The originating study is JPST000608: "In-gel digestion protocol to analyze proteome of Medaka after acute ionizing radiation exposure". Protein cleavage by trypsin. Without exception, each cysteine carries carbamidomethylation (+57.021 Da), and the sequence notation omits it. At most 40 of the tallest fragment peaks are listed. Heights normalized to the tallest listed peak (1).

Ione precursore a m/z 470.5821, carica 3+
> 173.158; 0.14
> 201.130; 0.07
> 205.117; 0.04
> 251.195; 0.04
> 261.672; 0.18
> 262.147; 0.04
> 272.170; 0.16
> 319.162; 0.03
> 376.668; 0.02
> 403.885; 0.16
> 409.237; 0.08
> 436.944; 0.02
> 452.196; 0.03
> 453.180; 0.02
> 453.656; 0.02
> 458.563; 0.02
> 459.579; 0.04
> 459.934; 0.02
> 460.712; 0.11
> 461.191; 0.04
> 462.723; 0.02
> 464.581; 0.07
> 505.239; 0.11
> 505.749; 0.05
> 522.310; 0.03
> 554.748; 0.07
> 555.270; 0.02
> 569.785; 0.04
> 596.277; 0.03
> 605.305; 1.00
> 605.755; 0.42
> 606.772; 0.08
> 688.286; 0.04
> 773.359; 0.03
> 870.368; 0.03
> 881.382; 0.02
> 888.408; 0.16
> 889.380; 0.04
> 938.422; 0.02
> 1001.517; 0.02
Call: TVTVKEDDIHPR 0.99
Modifications: none
Chemical formula: C60H100N18O21
Precursor mass error: -4.7 ppm
Cleavages seen: 7 of 11
Order not shown by the fragments: T1-V2, T3-V4, E6-D7, P11-R12
What each peak is: 201.130 [b2] | 205.117 [y3++] | 272.170 [y2] | 319.162 [y5++] | 409.237 [y3] | 464.581 [precursor-H2O+++] | 505.239 [y8++] | 505.749 [y8++ iso1] | 522.310 [y4] | 569.785 [b10++] | 605.305 [y10++] | 881.382 [y7] | 888.408 [b8] | 1001.517 [b9]